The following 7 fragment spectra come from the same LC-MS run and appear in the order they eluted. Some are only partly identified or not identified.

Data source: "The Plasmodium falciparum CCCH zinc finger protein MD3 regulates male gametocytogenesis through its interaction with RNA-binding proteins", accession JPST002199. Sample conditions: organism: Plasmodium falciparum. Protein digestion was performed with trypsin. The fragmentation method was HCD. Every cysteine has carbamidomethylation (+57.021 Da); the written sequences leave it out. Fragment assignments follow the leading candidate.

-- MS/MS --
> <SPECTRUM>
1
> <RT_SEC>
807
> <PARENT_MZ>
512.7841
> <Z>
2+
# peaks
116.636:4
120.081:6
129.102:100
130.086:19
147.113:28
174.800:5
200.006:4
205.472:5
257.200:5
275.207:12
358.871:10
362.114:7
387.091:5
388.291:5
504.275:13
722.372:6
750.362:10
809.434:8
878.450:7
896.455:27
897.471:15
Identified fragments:
147.113	y1 +K
275.207	y2 +K
388.291	y3 +I
809.434	y6 +NCF
896.455	y7 +S
750.362	b6
878.450	b7 +K
129.102	y1-H2O
130.086	y1-NH3
504.275	prec-NH3++
362.114	int. SNC
120.081	F immonium
Interpretation: KSNCFIKK - fairly high, 90%
Calculated monoisotopic mass: 1023.5535 Da | Precursor mass error: +0.1 ppm

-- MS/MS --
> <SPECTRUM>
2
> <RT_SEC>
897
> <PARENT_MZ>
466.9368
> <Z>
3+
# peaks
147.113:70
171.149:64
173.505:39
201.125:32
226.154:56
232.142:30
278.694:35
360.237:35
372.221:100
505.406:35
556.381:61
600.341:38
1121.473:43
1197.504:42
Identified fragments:
147.113	y1 +K
556.381	y5
278.694	y5++
372.221	b4
600.341	b6 +VE
226.154	int. PK
Interpretation: SGKVVEENPKAIK - fairly high, 85%
Calculated monoisotopic mass: 1397.7878 Da | Precursor mass error: +0.5 ppm

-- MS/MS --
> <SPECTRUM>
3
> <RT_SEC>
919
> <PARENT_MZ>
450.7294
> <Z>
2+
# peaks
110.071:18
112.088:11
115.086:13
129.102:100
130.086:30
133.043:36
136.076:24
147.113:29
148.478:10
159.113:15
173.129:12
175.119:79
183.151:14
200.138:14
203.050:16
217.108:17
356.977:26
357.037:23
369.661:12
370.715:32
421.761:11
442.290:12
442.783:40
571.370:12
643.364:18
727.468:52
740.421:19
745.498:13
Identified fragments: none made
Interpretation: unknown

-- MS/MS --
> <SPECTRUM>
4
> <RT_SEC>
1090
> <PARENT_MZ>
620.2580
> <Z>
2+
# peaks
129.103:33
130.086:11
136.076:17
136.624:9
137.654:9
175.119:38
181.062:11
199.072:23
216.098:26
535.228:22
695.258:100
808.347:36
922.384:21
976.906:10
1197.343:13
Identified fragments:
175.119	y1 +R
535.228	y4 +MND
695.258	y5 +C
808.347	y6 +I
922.384	y7 +N
199.072	b2-H2O
216.098	int. TN
Interpretation: ESTNICMNDR - high, 98%
Calculated monoisotopic mass: 1238.5020 Da | Precursor mass error: -0.4 ppm

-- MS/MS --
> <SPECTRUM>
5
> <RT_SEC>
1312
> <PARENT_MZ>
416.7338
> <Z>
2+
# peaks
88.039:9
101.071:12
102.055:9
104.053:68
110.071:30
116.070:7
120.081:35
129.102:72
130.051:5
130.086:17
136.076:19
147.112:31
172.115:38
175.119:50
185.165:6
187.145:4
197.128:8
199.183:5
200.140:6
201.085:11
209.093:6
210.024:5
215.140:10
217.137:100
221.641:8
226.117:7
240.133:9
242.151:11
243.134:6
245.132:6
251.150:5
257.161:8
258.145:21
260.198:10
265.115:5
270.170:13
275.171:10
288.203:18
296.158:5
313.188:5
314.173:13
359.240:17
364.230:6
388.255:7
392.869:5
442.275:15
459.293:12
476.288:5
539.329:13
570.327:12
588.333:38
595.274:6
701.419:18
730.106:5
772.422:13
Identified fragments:
147.112	y1 +K
275.171	y2 +Q
388.255	y3 +L
459.293	y4 +A
588.333	y5 +E
701.419	y6 +I
245.132	b2 +MI
129.102	y1-H2O
130.086	y1-NH3
257.161	y2-H2O
258.145	y2-NH3
570.327	y5-H2O
217.137	a2
296.158	int. IEA-H2O
313.188	int. ALQ
314.173	int. IEA
101.071	Q immonium
102.055	E immonium
104.053	M immonium
Interpretation: MIEALQK - fairly high, 95%
Calculated monoisotopic mass: 831.4524 Da | Precursor mass error: +0.7 ppm

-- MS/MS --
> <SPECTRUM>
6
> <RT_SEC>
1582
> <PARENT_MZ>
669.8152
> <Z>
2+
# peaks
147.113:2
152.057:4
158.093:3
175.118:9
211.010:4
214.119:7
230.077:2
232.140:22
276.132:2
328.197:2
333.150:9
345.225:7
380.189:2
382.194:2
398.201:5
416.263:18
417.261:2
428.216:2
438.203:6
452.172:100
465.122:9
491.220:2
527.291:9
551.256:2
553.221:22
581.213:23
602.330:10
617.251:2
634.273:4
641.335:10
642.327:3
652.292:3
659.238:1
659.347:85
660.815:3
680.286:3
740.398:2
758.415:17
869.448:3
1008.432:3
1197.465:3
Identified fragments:
175.118	y1 +R
232.140	y2 +G
602.330	y6
758.415	y7 +R
581.213	b5
158.093	y1-NH3
660.815	prec-H2O++
417.261	int. FRL
Interpretation: CSEGFRLAADGR - very low, 35%; alternatively GDSWSSRM(ox)ALGR - very low, 15%
The evidence is split between these peptides.

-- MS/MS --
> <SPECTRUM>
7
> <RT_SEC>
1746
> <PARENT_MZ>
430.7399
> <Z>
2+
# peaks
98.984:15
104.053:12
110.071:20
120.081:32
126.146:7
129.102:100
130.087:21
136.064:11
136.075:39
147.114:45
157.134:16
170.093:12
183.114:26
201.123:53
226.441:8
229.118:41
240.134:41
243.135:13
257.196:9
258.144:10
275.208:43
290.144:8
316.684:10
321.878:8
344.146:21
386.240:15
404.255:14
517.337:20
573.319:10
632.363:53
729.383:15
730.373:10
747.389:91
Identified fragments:
147.114	y1 +K
275.208	y2 +K
404.255	y3 +E
517.337	y4 +I
632.363	y5 +D
316.684	y5++
747.389	y6 +D
229.118	b2 +LD
344.146	b3 +D
129.102	y1-H2O
130.087	y1-NH3
257.196	y2-H2O
386.240	y3-H2O
729.383	y6-H2O
730.373	y6-NH3
201.123	a2
240.134	int. EK-H2O
243.135	int. IE
258.144	int. EK
Interpretation: LDDIEKK - fairly high, 90%; alternatively LDDLEKK - very low, 5%
The sequence fits with Ile and with Leu.
Calculated monoisotopic mass: 859.4651 Da | Precursor mass error: +0.2 ppm